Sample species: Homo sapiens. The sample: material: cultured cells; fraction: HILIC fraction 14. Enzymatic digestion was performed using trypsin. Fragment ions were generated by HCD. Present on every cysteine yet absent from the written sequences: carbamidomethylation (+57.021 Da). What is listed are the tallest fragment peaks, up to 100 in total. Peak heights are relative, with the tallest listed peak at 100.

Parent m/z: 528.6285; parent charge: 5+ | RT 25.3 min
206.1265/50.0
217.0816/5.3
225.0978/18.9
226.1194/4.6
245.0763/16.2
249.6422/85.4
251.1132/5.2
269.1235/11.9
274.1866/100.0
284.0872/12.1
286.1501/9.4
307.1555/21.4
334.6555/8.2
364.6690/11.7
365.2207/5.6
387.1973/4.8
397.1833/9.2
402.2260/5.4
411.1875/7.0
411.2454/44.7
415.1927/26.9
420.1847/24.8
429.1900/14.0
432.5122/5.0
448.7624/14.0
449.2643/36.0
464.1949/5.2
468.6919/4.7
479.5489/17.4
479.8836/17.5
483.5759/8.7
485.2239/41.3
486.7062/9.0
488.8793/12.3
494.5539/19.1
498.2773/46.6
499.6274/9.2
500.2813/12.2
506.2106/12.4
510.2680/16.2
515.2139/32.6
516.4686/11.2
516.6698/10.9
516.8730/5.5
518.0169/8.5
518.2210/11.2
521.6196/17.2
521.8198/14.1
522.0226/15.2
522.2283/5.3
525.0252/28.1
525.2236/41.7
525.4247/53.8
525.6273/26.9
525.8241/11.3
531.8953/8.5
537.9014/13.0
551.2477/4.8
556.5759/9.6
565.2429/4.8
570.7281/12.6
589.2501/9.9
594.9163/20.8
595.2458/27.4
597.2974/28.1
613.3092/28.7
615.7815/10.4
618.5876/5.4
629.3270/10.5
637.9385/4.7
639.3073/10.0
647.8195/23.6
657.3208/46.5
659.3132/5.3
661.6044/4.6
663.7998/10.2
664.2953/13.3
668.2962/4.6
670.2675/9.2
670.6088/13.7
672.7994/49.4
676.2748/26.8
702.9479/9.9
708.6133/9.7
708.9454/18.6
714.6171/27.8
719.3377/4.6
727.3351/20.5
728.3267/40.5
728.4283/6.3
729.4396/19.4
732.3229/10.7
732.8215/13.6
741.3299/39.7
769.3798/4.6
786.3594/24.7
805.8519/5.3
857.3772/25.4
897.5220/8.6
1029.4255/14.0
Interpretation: ERELEECQRNHEGDEDDSHVR
Reliability: near certain, 99%
PTMs: only the fixed ones; Formula: C102H159N37O44S; Precursor error: -0.0 ppm; Explained intensity: 70%; Neutral mass: 2638.106 Da; Order taken from the database: E1-R2, L4-E5, Q8-R9, V20-R21
Interpreted peaks: 274.1866 y2, 411.2454 y3, 206.1265 y3++, 498.2773 y4, 249.6422 y4++, 613.3092 y5, 307.1555 y5++, 728.3267 y6, 364.6690 y6++, 857.3772 y7, 429.1900 y7++, 486.7062 y8++, 1029.4255 y9, 515.2139 y9++, 432.5122 y11+++, 565.2429 y14+++, 618.5876 y15+++, 661.6044 y16+++, 286.1501 b2, 415.1927 b3, 657.3208 b5, 786.3594 b6, 615.7815 b9++, 672.7994 b10++, 741.3299 b11++, 494.5539 b11+++, 805.8519 b12++, 556.5759 b13+++, 594.9163 b14+++, 637.9385 b15+++, 676.2748 b16+++, 714.6171 b17+++, 420.1847 y7-H2O++, 506.2106 y9-H2O++, 570.7281 y10-H2O++, 269.1235 b2-NH3, 397.1833 b3-H2O, 510.2680 b4-H2O, 639.3073 b5-H2O, 663.7998 b10-H2O++, 732.3229 b11-H2O++, 732.8215 b11-NH3++, 387.1973 a3, 629.3270 a5, 525.0252 prec-H2O^5, 525.2236 prec-NH3^5, 217.0816 internal DE-CO, 225.0978 internal SH, 245.0763 internal DE, 525.4247 prec-NH3^5 isotope, 525.6273 prec-NH3^5 2nd isotope, 525.8241 prec-NH3^5 3rd isotope, 595.2458 b14+++ isotope, 664.2953 b10-H2O++ isotope